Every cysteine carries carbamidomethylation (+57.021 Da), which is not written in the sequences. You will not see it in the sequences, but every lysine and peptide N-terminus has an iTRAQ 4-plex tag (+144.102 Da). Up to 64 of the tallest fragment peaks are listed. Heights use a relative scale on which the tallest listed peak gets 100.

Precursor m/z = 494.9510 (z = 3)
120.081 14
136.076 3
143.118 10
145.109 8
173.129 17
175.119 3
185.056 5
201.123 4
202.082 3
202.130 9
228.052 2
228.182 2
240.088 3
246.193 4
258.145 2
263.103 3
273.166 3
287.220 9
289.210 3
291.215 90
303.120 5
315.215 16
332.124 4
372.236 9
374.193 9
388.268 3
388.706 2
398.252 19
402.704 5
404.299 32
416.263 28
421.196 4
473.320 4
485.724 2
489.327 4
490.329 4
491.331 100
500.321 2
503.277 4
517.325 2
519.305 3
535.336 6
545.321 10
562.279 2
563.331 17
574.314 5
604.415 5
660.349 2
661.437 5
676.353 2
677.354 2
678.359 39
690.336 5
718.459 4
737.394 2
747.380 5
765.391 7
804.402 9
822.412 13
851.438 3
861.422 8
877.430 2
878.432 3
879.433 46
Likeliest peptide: GITFDSGGISIK, probability 0.99
Calculated monoisotopic mass: 1481.8333 Da
Explained intensity: 82%
Cleavages seen: 11 of 11
Protein match: Cytosol aminopeptidase (Lap3, Q9CPY7)
Protein positions: 283-294
Organism: Mus musculus
Precursor neutral mass: 1481.831 Da
Order not shown by the fragments: none
Peak assignments: y1 (291.215), y2 (404.299), y3 (491.331), y4 (604.415), y5 (661.437), y6 (718.459), b1 (202.130), b2 (315.215), b3 (416.263), b4 (563.331), b5 (678.359), b6 (765.391), b7 (822.412), b8 (879.433), y3-H2O (473.320), b3-H2O (398.252), b4-H2O (545.321), b5-H2O (660.349), b6-H2O (747.380), b7-H2O (804.402), b8-H2O (861.422), a2 (287.220), a3 (388.268), a4 (535.336), a6 (737.394), a8 (851.438), internal IS-CO (173.129), internal IS (201.123), internal SGG (202.082), internal GIS (258.145), internal FD (263.103), imm. F (120.081), whole tag (145.109)

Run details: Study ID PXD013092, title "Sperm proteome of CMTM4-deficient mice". The specimen is from Mus musculus. Conditions of this sample: material: sperm; itraq mix: Cmtm4 knockout and wild type. Peptides were produced with trypsin as the protease. MS instrument: Q Exactive.